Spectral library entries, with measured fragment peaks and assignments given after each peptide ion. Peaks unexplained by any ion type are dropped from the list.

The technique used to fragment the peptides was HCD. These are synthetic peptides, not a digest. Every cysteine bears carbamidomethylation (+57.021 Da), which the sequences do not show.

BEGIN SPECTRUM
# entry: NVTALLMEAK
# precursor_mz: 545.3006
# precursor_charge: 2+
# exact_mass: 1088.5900
#mz rel_int label
129.102 2 y1-H2O
147.112 3 y1
186.123 63 a2
199.180 12 internal-LL-CO
201.123 4 y2-NH3
214.118 29 b2
218.150 3 y2
227.175 8 internal-LL
315.165 5 b3
329.181 1 y3-H2O
347.191 2 y3
368.192 5 b4-H2O
386.202 2 b4
438.747 2 y8²⁺
478.231 6 y4
479.276 1 y9-H2O²⁺
536.295 13 prec-H2O²⁺
591.314 9 y5
704.399 11 y6
775.436 18 y7
876.483 100 y8
975.555 1 y9
END SPECTRUM
Confidence: 99%

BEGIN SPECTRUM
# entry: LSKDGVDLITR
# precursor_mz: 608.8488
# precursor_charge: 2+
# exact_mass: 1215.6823
#mz rel_int label
158.092 2 y1-NH3
173.129 10 a2
175.119 16 y1
198.124 8 internal-SK-H2O
201.124 5 b2
216.134 29 internal-SK
229.119 2 internal-DL
244.129 5 internal-KD
259.140 8 y2-NH3
272.124 8 internal-DGV
276.167 9 y2
313.150 4 internal-SKD-H2O
331.161 7 internal-SKD
372.223 5 y3-NH3
385.208 3 internal-GVDL
387.151 5 internal-DGVD
389.251 7 y3
426.237 4 b4-H2O
444.247 6 b4
499.785 3 y9-H2O²⁺
500.280 5 y9-NH3²⁺
502.335 46 y4
508.791 21 y9²⁺
543.304 3 y10-H2O²⁺
543.796 2 y10-NH3²⁺
552.307 10 y10²⁺
600.340 4 b6
617.362 30 y5
715.358 2 b7
716.432 9 y6
773.452 73 y7
870.469 5 y8-H2O
871.457 5 y8-NH3
888.479 100 y8
1016.574 12 y9
1103.607 9 y10
END SPECTRUM
Confidence: 99%